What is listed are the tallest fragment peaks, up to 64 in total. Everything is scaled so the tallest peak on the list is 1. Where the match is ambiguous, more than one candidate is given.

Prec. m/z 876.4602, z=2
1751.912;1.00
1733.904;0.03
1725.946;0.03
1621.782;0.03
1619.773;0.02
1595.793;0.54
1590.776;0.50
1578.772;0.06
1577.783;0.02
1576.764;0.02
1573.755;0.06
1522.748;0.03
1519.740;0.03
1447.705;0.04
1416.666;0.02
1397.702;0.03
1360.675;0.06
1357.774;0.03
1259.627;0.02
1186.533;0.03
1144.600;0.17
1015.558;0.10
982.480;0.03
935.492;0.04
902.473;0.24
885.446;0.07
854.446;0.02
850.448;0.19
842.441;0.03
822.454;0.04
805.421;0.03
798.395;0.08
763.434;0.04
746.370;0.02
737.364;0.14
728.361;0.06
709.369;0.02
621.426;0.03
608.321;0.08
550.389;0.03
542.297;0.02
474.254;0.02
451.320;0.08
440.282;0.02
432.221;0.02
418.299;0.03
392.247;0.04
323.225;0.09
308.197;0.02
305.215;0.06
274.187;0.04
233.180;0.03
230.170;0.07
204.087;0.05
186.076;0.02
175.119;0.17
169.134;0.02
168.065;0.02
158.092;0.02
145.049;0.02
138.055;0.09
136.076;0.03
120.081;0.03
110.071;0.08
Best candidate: [+304.2071]-STDELPPLYAADR
Reliability: 0.99
Modified residues: a TMTpro tag on the N-terminus
Formula: C71[13C]7H123N17[15N]2O26
Calculated monoisotopic mass: 1750.9062 Da
Precursor mass error: -0.2 ppm
Matched intensity: 49%
Organism: Rattus norvegicus
Observed mass: 1750.906 Da
Order not shown by the fragments: P7-Y9, A10-D12
Ions assigned: 1751.912 precursor, 902.473 y8, 850.448 b5, 1144.600 y10, 175.119 y1, 737.364 b4, 1015.558 y9, 608.321 b3, 885.446 y8-NH3, 305.215 tag ion, 1360.675 y12, 392.247 b1, 822.454 a5, 136.076 Imm-Y, 805.421 y7, 1259.627 y11, 308.197 int LPP, 709.369 a4, 542.297 int PPLYA, 432.221 y4, 158.092 y1-NH3

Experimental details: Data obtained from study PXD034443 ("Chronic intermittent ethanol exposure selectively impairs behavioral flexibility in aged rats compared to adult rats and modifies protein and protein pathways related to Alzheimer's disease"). Organism: Rattus norvegicus. Recorded for this sample: material: hippocampus; time: young adult (8 weeks old at start); tmt mix: ethanol gavage and water gavage rats; fraction: 15. Proteins were subjected to digestion with trypsin. Mass spectrometer used: Q Exactive HF.